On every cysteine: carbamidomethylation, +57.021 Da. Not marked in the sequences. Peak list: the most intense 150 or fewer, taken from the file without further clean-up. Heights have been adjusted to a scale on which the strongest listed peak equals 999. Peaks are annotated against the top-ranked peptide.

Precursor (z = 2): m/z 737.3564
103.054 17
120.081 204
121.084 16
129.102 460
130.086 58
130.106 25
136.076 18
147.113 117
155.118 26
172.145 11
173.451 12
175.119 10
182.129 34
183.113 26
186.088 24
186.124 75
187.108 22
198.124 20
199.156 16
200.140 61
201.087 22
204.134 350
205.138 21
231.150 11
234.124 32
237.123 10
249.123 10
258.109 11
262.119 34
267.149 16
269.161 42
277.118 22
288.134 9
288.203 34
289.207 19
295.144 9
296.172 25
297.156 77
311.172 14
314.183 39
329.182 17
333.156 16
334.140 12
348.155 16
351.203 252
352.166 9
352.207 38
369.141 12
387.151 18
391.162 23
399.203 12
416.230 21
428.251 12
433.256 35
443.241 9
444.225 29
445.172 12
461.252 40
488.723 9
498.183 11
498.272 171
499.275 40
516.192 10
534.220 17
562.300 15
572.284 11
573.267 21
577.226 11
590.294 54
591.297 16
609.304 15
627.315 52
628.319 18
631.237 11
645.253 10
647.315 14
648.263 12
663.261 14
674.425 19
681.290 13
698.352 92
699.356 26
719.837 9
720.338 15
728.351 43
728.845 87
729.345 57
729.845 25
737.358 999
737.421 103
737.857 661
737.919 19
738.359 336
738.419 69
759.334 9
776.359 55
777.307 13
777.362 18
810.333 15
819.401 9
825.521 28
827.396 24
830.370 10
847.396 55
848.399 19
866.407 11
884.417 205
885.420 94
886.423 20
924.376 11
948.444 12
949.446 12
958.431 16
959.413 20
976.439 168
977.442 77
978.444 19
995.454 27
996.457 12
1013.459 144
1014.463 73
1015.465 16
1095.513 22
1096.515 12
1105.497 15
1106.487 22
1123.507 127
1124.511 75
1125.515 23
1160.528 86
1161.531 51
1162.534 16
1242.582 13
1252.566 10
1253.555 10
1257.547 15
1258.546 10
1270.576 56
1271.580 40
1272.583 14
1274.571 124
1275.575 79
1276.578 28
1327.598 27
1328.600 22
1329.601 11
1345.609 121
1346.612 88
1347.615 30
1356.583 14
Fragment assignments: 147.113 y1 +K, 204.134 y2 +G, 351.203 y3 +F, 498.272 y4 +F, 627.315 y5 +E, 698.352 y6 +A, 827.396 y7 +E, 884.417 y8 +G, 1013.459 y9 +E, 1160.528 y10 +F, 1274.571 y11 +N, 1345.609 y12 +A, 200.140 b2 +KA, 314.183 b3 +N, 461.252 b4 +F, 590.294 b5 +E, 647.315 b6 +G, 776.359 b7 +E, 847.396 b8 +A, 976.439 b9 +E, 488.723 b9++, 1123.507 b10 +F, 1270.576 b11 +F, 1327.598 b12 +G, 129.102 y1-H2O, 130.086 y1-NH3, 186.124 y2-H2O, 187.108 y2-NH3, 609.304 y5-H2O, 866.407 y8-H2O, 995.454 y9-H2O, 1257.547 y11-NH3, 182.129 b2-H2O, 183.113 b2-NH3, 296.172 b3-H2O, 297.156 b3-NH3, 443.241 b4-H2O, 444.225 b4-NH3, 572.284 b5-H2O, 573.267 b5-NH3, 759.334 b7-NH3, 830.370 b8-NH3, 958.431 b9-H2O, 959.413 b9-NH3, 1105.497 b10-H2O, 1106.487 b10-NH3, 1252.566 b11-H2O, 172.145 a2, 433.256 a4, 562.300 a5, 819.401 a8, 948.444 a9, 1095.513 a10, 1242.582 a11, 728.351 parent-H2O++, 728.845 parent-NH3++, 737.358 parent++, 186.088 int(AN), 201.087 int(EA), 234.124 int(NF-CO), 249.123 int(FE-CO), 258.109 int(GEA), 262.119 int(NF), 267.149 int(FF-CO), 277.118 int(FE), 295.144 int(FF), 333.156 int(ANF), 334.140 int(FEG), 348.155 int(AEF), 352.166 int(FFG), 387.151 int(EGEA), 391.162 int(NFE), 120.081 immonium F, 121.084 immonium F 13C, 130.106 y1-H2O 13C, 205.138 y2 13C, 352.207 y3 13C, 499.275 y4 13C, 591.297 b5 13C, 628.319 y5 13C, 699.356 y6 13C, 729.345 parent-NH3++ 13C, 729.845 parent-NH3++ 13C2, 737.857 parent++ 13C, 738.359 parent++ 13C2, 777.362 b7 13C, 848.399 b8 13C, 885.420 y8 13C, 886.423 y8 13C2, 949.446 a9 13C, 977.442 b9 13C, 978.444 b9 13C2, 996.457 y9-H2O 13C, 1014.463 y9 13C, 1015.465 y9 13C2, 1096.515 a10 13C, 1124.511 b10 13C, 1125.515 b10 13C2, 1161.531 y10 13C, 1162.534 y10 13C2, 1258.546 y11-NH3 13C, 1271.580 b11 13C, 1272.583 b11 13C2, 1275.575 y11 13C, 1276.578 y11 13C2, 1328.600 b12 13C, 1329.601 b12 13C2, 1346.612 y12 13C, 1347.615 y12 13C2
Shortlist: {"KANFEGEAEFFGK": "high, 99%"}
Monoisotopic mass: 1472.6936 Da
Bonds covered: 12 of 12
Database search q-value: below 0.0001
Organism: Sulfurospirillum multivorans
Precursor neutral mass: 1472.698 Da

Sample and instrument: The study's record names Sulfurospirillum multivorans and Sulfurospirillum cavolei NBRC 109482. Sample conditions: material: cells; extract: crude extract, short SDS gel cleanup. Protein digestion was performed with trypsin. Tandem mass spectra were obtained on Orbitrap Fusion by means of HCD fragmentation.